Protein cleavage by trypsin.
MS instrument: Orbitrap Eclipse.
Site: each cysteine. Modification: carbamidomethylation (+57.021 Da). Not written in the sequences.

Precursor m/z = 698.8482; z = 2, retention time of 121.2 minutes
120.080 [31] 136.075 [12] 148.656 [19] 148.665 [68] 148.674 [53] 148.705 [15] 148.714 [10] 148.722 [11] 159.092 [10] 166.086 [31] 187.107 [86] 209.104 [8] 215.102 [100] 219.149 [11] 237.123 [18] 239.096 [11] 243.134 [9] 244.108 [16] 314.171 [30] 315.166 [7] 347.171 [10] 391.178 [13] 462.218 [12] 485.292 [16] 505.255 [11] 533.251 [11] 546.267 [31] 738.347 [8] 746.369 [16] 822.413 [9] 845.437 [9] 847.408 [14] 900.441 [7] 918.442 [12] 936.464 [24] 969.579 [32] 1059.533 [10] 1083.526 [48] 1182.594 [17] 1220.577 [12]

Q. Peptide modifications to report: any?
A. No, nothing to report.

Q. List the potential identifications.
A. DVVFNYLHATAF
P(correct): 99%
Competing matches: n/a

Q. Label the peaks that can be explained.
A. 120.080 F immonium, 136.075 Y immonium, 166.086 y1, 187.107 a2, 209.104 int HA, 215.102 b2, 237.123 y2, 314.171 b3, 546.267 y5, 738.347 b6, 822.413 y7, 918.442 y8-18, 936.464 y8, 1059.533 b9, 1083.526 y9, 1182.594 y10

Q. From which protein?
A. Cytochrome b-c1 complex subunit 1, mitochondrial (UQCRC1, P31930), residues 181 to 192.